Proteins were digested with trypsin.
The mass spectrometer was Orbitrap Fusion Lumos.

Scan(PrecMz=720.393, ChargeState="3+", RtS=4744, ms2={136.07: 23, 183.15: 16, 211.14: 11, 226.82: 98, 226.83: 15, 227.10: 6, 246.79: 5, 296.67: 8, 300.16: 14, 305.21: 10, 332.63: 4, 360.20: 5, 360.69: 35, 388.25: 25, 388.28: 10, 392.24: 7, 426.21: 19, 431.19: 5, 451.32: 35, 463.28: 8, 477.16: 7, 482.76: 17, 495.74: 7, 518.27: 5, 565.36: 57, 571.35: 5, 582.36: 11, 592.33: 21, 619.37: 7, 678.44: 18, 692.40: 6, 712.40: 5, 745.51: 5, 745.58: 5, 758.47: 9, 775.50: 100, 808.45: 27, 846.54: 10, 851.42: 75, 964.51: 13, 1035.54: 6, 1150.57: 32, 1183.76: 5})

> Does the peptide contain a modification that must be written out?
Yes, the peptide is modified: a TMTpro tag on the N-terminus and a TMTpro tag on K14.

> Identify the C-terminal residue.
Residue: lysine (K).

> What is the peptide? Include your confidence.
[+304.2071]-SAEQMLADYAPLNK[+304.2071] (prob. 99%)

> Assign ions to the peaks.
775.50 (y4+), 851.42 (b5+), 565.36 (y2+), 451.32 (y1+), 1150.57 (b8+), 388.25 (y4++), 136.07 (imm(Y)), 592.33 (b3+), 678.44 (y3+), 183.15 (PL-CO internal), 300.16 (LAD internal), 964.51 (b6+), 211.14 (PL internal), 305.21 (tag ion), 846.54 (y5+), 758.47 (y4-NH3+), 463.28 (b2+), 392.24 (b1+), 1035.54 (b7+), 431.19 (MLAD internal)